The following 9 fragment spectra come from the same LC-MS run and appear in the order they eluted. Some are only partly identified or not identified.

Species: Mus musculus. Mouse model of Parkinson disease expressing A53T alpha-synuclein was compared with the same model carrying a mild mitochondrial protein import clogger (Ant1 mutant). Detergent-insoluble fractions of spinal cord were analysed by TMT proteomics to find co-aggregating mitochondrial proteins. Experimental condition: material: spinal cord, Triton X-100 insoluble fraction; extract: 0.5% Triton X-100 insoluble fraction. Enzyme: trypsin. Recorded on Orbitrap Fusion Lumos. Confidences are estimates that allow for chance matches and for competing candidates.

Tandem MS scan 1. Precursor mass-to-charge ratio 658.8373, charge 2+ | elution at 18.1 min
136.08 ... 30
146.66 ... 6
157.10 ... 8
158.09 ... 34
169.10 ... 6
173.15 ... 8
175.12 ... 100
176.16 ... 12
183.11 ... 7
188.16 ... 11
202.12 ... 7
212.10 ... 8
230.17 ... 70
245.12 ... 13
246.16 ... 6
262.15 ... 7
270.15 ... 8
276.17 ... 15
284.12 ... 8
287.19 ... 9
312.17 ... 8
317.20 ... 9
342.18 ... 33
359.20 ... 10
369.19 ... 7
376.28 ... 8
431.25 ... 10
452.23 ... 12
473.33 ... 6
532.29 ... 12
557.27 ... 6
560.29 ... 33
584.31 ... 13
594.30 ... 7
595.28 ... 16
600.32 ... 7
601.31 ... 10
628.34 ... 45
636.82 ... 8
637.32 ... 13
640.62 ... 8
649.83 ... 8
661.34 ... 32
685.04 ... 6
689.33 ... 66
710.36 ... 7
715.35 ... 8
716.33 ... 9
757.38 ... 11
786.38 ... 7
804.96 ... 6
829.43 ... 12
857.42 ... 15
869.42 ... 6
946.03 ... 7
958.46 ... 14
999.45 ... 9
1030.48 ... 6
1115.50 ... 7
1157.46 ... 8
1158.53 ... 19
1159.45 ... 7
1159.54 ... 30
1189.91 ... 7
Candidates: {"(tmt)-GSGEEPATPSR": "firm, 99%"}
Fragment annotation:
175.12  y1
262.15  y2
359.20  y3
628.34  y6
757.38  y7
1030.48  y10
287.19  b1
431.25  b3
560.29  b4
689.33  b5
786.38  b6
857.42  b7
958.46  b8
158.09  y1-NH3
245.12  y2-NH3
342.18  y3-NH3
532.29  a4
661.34  a5
829.43  a7
649.83  precursor-H2O²⁺
169.10  PA internal
270.15  PAT internal
230.17  intact tag

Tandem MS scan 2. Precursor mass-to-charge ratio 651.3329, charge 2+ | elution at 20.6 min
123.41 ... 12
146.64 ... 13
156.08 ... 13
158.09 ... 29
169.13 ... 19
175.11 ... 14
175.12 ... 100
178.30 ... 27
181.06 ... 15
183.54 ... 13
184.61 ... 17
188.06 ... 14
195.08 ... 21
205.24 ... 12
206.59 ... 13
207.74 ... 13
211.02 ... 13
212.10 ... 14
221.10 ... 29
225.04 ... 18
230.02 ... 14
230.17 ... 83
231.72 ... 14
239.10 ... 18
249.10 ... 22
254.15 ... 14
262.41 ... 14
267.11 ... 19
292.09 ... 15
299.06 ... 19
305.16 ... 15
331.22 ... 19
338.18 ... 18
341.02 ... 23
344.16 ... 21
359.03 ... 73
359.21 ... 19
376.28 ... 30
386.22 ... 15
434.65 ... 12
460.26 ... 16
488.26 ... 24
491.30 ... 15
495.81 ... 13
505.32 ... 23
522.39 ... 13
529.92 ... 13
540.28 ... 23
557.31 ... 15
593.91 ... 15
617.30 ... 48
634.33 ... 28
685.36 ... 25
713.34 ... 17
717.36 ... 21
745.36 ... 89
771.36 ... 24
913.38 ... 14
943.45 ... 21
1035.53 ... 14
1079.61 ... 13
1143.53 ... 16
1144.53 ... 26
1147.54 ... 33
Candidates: {"(tmt)-EEEQPVGER": "firm, 98%"}
Fragment annotation:
175.12  y1
557.31  y5
685.36  y6
943.45  y8
359.21  b1
488.26  b2
617.30  b3
745.36  b4
158.09  y1-NH3
344.16  y3-NH3
540.28  y5-NH3
331.22  a1
460.26  a2
717.36  a4
254.15  PVG internal
230.17  intact tag

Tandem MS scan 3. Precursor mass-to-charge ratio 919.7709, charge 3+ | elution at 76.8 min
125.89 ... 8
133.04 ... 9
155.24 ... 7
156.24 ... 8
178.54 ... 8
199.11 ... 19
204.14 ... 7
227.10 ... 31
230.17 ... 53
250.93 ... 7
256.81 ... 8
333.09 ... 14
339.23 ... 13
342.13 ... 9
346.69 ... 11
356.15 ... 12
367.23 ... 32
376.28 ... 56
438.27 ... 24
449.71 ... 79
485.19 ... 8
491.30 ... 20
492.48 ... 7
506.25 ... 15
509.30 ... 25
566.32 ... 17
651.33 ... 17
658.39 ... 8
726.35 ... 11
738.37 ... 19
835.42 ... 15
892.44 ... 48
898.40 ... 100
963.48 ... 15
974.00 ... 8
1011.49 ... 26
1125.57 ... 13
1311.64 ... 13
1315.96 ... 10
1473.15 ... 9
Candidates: {"(tmt)-HAAGC(cam)GDIIADPEEEAGPSC(cam)DK(tmt)": "firm, 99%"}
Fragment annotation:
376.28  y1
491.30  y2
651.33  y3
738.37  y4
835.42  y5
892.44  y6
963.48  y7
367.23  b1
438.27  b2
509.30  b3
566.32  b4
726.35  b5
898.40  b7
449.71  b7²⁺
1011.49  b8
506.25  b8²⁺
339.23  a1
199.11  PE-CO internal
227.10  PE internal
333.09  C(cam)GD internal
342.13  DPE internal
356.15  PEE internal
485.19  PEEE internal
133.04  imm C(cam)
230.17  intact tag

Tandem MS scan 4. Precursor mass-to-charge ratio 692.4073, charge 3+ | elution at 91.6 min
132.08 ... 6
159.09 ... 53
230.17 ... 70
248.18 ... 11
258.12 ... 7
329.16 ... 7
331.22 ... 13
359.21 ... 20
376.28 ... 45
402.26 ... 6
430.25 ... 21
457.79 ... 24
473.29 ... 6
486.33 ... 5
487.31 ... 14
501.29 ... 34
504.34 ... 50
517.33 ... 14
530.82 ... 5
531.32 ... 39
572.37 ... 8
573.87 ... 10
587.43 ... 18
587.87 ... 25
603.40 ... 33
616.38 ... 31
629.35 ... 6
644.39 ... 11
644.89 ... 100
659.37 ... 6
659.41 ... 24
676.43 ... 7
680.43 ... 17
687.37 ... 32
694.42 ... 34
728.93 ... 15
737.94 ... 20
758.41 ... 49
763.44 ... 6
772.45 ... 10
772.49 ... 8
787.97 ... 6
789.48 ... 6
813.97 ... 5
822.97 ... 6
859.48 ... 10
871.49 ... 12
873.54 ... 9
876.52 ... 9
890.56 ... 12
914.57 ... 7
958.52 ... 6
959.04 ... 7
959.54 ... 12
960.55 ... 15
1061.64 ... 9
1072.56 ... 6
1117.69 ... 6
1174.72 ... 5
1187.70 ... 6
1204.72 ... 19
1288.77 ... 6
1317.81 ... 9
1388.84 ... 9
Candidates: {"(tmt)-EAAWAISNLTISGRK(tmt)": "firm, 99%"}
Fragment annotation:
376.28  y1
676.43  y4
890.56  y6
1117.69  y8
1204.72  y9
1317.81  y10
659.41  y10²⁺
1388.84  y11
787.97  y12²⁺
359.21  b1
430.25  b2
501.29  b3
687.37  b4
758.41  b5
871.49  b6
958.52  b7
1072.56  b8
572.37  y3-NH3
772.49  y5-NH3
873.54  y6-NH3
1187.70  y9-NH3
331.22  a1
402.26  a2
473.29  a3
659.37  a4
329.16  AAW internal
159.09  imm W
230.17  intact tag
Likely co-fragmented peptide: (tmt)-K(tmt)PTEFIGGVSSTTQSWVQK(tmt), 4+, precursor 692.65. Ions: y2 504.34, y3 603.40, y4 789.48, y5 876.52, b4 914.57, b5 1061.64, b6 1174.72, b8 1288.77

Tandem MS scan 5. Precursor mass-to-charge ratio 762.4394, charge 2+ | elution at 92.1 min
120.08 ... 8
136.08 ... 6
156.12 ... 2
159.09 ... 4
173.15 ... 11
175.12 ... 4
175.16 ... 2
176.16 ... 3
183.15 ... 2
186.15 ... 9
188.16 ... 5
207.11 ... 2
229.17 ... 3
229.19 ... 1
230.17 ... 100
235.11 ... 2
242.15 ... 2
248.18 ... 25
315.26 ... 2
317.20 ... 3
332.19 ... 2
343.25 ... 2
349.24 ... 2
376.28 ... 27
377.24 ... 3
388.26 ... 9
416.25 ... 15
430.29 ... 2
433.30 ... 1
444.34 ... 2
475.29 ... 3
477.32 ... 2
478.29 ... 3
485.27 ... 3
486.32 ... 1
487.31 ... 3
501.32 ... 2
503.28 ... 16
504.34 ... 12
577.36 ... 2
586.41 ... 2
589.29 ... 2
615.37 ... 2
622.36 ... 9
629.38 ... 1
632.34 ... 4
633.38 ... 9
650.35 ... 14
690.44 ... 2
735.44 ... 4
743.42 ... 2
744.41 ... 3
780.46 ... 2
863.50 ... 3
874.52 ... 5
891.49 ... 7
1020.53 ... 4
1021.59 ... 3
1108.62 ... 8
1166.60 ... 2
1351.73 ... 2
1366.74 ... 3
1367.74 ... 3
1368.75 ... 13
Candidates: {"(tmt)-WSFLQEQK(tmt)": "firm, 99%"}
Fragment annotation:
376.28  y1
504.34  y2
633.38  y3
874.52  y5
1021.59  y6
1108.62  y7
416.25  b1
503.28  b2
650.35  b3
891.49  b5
1020.53  b6
486.32  y2-H2O
487.31  y2-NH3
615.37  y3-H2O
743.42  y4-H2O
744.41  y4-NH3
485.27  b2-H2O
632.34  b3-H2O
388.26  a1
475.29  a2
622.36  a3
863.50  a5
207.11  SF-CO internal
235.11  SF internal
242.15  LQ internal
120.08  imm F
159.09  imm W
230.17  intact tag

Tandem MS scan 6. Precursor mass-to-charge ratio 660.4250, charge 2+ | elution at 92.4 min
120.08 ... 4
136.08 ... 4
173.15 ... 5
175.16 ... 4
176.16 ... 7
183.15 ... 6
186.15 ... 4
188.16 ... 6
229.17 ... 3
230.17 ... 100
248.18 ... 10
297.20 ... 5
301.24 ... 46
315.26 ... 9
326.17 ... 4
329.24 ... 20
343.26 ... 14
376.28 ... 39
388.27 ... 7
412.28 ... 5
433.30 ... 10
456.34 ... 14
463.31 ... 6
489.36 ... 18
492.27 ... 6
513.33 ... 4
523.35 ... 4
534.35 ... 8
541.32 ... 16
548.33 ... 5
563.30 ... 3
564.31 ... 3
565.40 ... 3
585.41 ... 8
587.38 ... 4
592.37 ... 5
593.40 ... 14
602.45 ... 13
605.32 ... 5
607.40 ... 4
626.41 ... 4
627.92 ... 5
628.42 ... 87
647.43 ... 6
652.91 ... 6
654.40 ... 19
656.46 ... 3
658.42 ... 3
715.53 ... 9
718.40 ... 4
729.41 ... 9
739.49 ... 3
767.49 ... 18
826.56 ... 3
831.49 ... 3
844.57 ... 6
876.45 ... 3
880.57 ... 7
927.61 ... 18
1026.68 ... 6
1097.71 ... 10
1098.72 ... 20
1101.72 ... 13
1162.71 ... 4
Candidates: {"(tmt)-VM(ox)ELLLK(tmt)": "firm, 98%"}
Fragment annotation:
376.28  y1
489.36  y2
602.45  y3
715.53  y4
844.57  y5
329.24  b1
605.32  b3
718.40  b4
831.49  b5
826.56  y5-H2O
927.61  y6-CH4SO
412.28  b2-CH4SO
541.32  b3-CH4SO
654.40  b4-CH4SO
767.49  b5-CH4SO
880.57  b6-CH4SO
301.24  a1
628.42  precursor-CH4SO²⁺
230.17  intact tag

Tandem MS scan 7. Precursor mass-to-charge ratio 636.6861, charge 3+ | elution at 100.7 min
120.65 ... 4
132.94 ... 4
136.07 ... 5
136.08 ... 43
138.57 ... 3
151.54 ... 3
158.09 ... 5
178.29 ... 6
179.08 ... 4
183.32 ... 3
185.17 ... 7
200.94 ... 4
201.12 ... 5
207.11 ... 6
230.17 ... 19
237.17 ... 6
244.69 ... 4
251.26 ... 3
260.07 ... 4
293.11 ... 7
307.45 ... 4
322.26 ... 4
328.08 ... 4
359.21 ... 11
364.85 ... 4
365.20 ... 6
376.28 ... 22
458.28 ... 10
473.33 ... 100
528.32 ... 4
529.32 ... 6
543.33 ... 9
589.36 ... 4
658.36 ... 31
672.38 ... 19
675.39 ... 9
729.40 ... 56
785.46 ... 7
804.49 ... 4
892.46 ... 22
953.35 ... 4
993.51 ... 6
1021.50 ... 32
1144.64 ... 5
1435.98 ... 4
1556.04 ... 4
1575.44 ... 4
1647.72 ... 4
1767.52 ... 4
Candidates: {"(tmt)-EVAEAYEVLSDPK(tmt)": "firm, 99%"}
Fragment annotation:
376.28  y1
473.33  y2
237.17  y2²⁺
675.39  y4
359.21  b1
458.28  b2
529.32  b3
658.36  b4
729.40  b5
892.46  b6
1021.50  b7
993.51  a7
201.12  LS internal
293.11  YE internal
136.08  imm Y
230.17  intact tag

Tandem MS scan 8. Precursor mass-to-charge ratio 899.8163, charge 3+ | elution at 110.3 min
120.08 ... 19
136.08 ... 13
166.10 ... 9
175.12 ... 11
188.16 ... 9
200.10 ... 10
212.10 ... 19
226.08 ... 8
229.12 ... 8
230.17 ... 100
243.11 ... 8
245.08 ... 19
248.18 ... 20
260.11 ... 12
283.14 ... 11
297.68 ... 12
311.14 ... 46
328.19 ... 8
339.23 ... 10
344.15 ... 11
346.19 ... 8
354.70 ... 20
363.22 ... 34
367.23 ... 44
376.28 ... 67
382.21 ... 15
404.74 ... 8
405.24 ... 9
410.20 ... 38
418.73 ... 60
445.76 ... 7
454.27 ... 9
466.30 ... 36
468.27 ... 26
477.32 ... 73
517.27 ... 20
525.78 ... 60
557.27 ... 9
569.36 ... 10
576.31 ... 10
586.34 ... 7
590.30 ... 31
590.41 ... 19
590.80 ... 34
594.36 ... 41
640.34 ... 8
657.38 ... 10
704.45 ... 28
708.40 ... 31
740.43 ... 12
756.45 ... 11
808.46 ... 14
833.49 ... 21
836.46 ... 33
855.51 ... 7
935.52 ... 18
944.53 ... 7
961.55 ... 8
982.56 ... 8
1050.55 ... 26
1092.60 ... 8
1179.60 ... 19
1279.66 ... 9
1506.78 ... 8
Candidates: {"(tmt)-HVQNQVDEVIDVMQENITK(tmt)": "firm, 99%"}
Fragment annotation:
376.28  y1
477.32  y2
590.41  y3
704.45  y4
833.49  y5
961.55  y6
1092.60  y7
367.23  b1
466.30  b2
594.36  b3
297.68  b3²⁺
708.40  b4
354.70  b4²⁺
836.46  b5
418.73  b5²⁺
935.52  b6
468.27  b6²⁺
1050.55  b7
525.78  b7²⁺
1179.60  b8
590.30  b8²⁺
1506.78  b11
944.53  y6-NH3
346.19  b4-NH3²⁺
517.27  b7-NH3²⁺
339.23  a1
808.46  a5
229.12  EV internal
243.11  QN internal
245.08  DE internal
260.11  MQ internal
328.19  VID internal
344.15  VDE internal
230.17  intact tag
590.80  b8²⁺+i

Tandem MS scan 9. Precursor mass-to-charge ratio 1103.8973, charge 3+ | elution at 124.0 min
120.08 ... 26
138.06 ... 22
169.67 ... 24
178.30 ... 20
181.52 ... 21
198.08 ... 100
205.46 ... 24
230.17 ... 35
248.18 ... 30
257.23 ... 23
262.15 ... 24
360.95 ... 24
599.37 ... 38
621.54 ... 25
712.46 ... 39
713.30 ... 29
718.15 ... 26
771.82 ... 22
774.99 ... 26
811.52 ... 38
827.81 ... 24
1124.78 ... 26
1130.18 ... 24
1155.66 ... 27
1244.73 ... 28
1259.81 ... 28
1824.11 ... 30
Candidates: {"(tmt)-AQLGIVSQEPILFDC(cam)SIAENIAYGDNSR": "tentative, 60%"}
Fragment annotation:
262.15  y2
599.37  b4
712.46  b5
811.52  b6
1155.66  b9
120.08  imm F
230.17  intact tag